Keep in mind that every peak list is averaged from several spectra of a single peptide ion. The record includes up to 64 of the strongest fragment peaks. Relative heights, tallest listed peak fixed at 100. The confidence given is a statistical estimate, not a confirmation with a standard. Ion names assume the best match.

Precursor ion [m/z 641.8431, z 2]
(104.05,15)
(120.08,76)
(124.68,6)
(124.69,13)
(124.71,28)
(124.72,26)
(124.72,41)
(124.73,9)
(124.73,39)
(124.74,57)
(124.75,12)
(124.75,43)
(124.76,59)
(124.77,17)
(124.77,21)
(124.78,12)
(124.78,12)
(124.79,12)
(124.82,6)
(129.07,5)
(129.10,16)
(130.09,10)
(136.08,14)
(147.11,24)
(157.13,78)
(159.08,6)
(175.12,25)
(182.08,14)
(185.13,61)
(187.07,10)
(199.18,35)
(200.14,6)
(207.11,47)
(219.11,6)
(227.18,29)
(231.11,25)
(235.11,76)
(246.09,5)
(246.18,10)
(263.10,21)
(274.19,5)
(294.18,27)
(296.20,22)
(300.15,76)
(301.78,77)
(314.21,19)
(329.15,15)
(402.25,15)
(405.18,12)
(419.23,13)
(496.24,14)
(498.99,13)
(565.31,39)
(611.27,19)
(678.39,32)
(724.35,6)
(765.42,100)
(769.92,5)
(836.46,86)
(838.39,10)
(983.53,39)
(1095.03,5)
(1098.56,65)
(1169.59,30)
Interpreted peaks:
175.12 → y1 +R
274.19 → y2 +V
402.25 → y3 +Q
565.31 → y4 +Y
678.39 → y5 +L
765.42 → y6 +S
836.46 → y7 +A
983.53 → y8 +F
1098.56 → y9 +D
1169.59 → y10 +A
185.13 → b2 +IA
300.15 → b3 +D
157.13 → a2
159.08 → internal AS
187.07 → internal AD
219.11 → internal FA
235.11 → internal DF-28
263.10 → internal DF
405.18 → internal ADFA
419.23 → internal FASL
120.08 → imm(F)
136.08 → imm(Y)
Candidates, best first:
1) IADFASLYQVR - 99%
Calculated monoisotopic mass: 1281.6717 Da
Share of listed intensity explained: 50%
Cleavages seen: 10 of 10
Source protein: Starvation-sensing protein RspA (rspA, P38104)
Stretches of unproven order: none

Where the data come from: The sample was sourced from Escherichia coli. Fragmented by HCD.